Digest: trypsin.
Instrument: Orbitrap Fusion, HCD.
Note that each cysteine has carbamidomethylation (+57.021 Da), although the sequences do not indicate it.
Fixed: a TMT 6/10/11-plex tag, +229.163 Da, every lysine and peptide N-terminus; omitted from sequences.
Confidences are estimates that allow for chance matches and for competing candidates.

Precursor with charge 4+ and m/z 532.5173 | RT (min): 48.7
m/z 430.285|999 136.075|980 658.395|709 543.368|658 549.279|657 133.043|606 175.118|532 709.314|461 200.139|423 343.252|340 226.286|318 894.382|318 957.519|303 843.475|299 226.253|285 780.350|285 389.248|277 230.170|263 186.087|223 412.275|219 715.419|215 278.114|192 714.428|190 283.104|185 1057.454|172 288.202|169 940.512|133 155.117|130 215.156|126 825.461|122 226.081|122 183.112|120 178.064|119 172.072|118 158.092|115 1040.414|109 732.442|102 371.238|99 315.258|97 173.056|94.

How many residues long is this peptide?
Residue count: 16.

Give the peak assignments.
175.118 [y1]; 288.202 [y2]; 389.248 [y3]; 549.279 [y4]; 709.314 [y5]; 780.350 [y6]; 894.382 [y7]; 1057.454 [y8]; 343.252 [b1]; 430.285 [b2]; 543.368 [b3]; 658.395 [b4]; 715.419 [b5]; 843.475 [b6]; 957.519 [b7]; 158.092 [y1-NH3]; 371.238 [y3-H2O]; 1040.414 [y8-NH3]; 412.275 [b2-H2O]; 825.461 [b6-H2O]; 315.258 [a1]; 173.056 [int(DG)]; 186.087 [int(GQ)]; 278.114 [int(YN)]; 133.043 [immonium C(cam)]; 136.075 [immonium Y]; 230.170 [whole tag]

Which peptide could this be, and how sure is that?
- LSLDGQNIYNACCTLR	99%

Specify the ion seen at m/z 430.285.
You are looking at b2 at m/z 430.285, which corresponds to the first 2 residues (LS), charge 1+.

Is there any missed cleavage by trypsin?
None.

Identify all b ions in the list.
b1, b2, b3, b4, b5, b6 and b7.

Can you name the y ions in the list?
y1, y2, y3, y4, y5, y6, y7 and y8.